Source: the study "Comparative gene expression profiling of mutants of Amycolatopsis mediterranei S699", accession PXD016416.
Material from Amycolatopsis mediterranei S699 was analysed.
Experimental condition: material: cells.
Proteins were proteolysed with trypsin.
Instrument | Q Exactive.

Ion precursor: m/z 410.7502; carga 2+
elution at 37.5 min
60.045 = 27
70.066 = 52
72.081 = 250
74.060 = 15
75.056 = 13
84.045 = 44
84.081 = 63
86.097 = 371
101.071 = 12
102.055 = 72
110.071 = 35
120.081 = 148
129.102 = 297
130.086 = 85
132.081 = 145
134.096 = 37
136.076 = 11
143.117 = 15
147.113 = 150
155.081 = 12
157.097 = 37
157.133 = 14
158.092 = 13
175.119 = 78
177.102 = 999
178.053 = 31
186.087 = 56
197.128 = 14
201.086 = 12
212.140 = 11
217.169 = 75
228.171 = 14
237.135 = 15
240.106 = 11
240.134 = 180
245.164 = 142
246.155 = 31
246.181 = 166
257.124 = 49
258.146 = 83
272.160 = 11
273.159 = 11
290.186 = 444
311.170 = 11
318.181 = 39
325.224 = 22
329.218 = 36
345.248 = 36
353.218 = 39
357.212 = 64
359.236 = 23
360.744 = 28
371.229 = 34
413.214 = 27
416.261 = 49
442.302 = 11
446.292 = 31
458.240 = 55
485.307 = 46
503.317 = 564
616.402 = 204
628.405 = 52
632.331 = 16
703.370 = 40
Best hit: (cam)-FLGTVVK
Match confidence: 85%
Modified residues: carbamidomethylation on the N-terminus
Chemical formula: C39H65N9O10
Theoretical neutral mass: 819.4854 Da
Backbone bonds with an ion: 6 of 6
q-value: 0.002
Organism: Amycolatopsis mediterranei
Order not shown by the fragments: none
Identified fragments:
m/z 72.081: imm. V
m/z 74.060: imm. T
m/z 84.081: imm. K-NH3
m/z 86.097: imm. L/I
m/z 120.081: imm. F
m/z 129.102: y1-H2O
m/z 130.086: y1-NH3
m/z 147.113: y1
m/z 177.102: a1
m/z 228.171: y2-H2O
m/z 240.134: int(GTV-H2O)
m/z 246.181: y2
m/z 258.146: int(GTV)
m/z 272.160: int(LGT)
m/z 290.186: a2
m/z 318.181: b2
m/z 345.248: y3
m/z 357.212: int(GTVV)
m/z 371.229: int(LGTV)
m/z 446.292: y4
m/z 458.240: b4-H2O
m/z 485.307: y5-H2O
m/z 503.317: y5
m/z 616.402: y6